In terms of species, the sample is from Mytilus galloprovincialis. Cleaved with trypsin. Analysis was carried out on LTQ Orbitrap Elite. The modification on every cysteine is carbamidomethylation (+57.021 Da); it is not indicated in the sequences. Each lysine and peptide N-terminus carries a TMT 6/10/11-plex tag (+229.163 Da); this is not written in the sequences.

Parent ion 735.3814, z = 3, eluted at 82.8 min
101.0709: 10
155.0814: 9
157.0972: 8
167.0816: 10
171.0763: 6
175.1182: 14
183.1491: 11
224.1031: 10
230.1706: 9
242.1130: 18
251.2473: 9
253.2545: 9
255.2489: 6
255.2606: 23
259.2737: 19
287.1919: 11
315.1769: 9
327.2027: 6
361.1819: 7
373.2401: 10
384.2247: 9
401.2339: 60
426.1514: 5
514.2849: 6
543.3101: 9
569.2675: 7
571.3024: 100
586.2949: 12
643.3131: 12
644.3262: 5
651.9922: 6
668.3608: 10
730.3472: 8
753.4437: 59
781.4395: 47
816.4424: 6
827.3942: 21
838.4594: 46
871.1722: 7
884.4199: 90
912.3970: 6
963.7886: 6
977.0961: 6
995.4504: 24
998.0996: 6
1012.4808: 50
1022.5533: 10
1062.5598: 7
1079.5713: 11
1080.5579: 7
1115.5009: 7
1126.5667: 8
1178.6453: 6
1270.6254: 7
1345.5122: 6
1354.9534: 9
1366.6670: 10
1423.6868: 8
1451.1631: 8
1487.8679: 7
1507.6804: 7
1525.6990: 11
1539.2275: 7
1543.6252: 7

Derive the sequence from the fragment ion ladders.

Precursor m/z = 735.3814, charge = 3+, neutral mass = 2203.122 Da.

y series, read from the C-terminus, starting from water plus a proton (19.018):
y1 175.1182: +156.1004 = R
y 361.1819: +186.0637 = possibly W, or A + D, or E + G
y 586.2949: +225.1130 = possibly P + Q
y 643.3131: +57.0182 = G
y 730.3472: +87.0341 = S
y 827.3942: +97.0470 = P
y 884.4199: +57.0257 = G
y 1012.4808: +128.0609 = Q
y 1366.6670: +354.1862 = a stretch that the mass alone does not identify
y 1423.6868: +57.0198 = G
Final y -> MH+: 780.44 = a stretch that the mass alone does not identify

From the N-terminus, the b series, with one proton (1.007) as its origin:
b1 287.1919: +286.1846 = G with the terminal +229.16
b2 401.2339: +114.0420 = N
b3 514.2849: +113.0510 = P(+15.99)
b4 571.3024: +57.0175 = G
b5 668.3608: +97.0584 = P
b6 781.4395: +113.0787 = L/I
b7 838.4594: +57.0199 = G
b9 1022.5533: +184.0939 = possibly P + S
b10 1079.5713: +57.0180 = G

From b 1079.5713, y 1012.4808 and the neutral mass: 113.08 = L/I

What the steps support is GNP[Oxidation]GPLG<gap 184.0939>GLQGPSG<gap 225.1130><gap 186.0637>R; they leave the rest open. L stands for leucine or isoleucine, which have the same mass.

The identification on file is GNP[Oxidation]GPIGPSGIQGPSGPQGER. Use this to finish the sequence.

184.0939: PS, 184.085 by calculation
225.1130: PQ, 225.111 by calculation
186.0637: GE, 186.064 by calculation
Total: 2203.118 Da calculated, 2203.122 Da from the precursor.

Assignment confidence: strong, 90%
Identified fragments: {"imm. Q": 101.0709, "internal-GP": 155.0814, "internal-P[Oxidation]G": 171.0763, "y1": 175.1182, "internal-GPS-H2O": 224.1031, "cleaved tag": 230.1706, "internal-GPS": 242.1130, "b1": 287.1919, "y3": 361.1819, "a2": 373.2401, "b2": 401.2339, "b3": 514.2849, "a4": 543.3101, "y5-NH3": 569.2675, "b4": 571.3024, "y5": 586.2949, "y6": 643.3131, "b5": 668.3608, "y7": 730.3472, "a6": 753.4437, "b6": 781.4395, "y8": 827.3942, "b7": 838.4594, "y9": 884.4199, "y10-NH3": 995.4504, "y10": 1012.4808, "b9": 1022.5533, "b10": 1079.5713, "y14": 1366.6670, "y15": 1423.6868}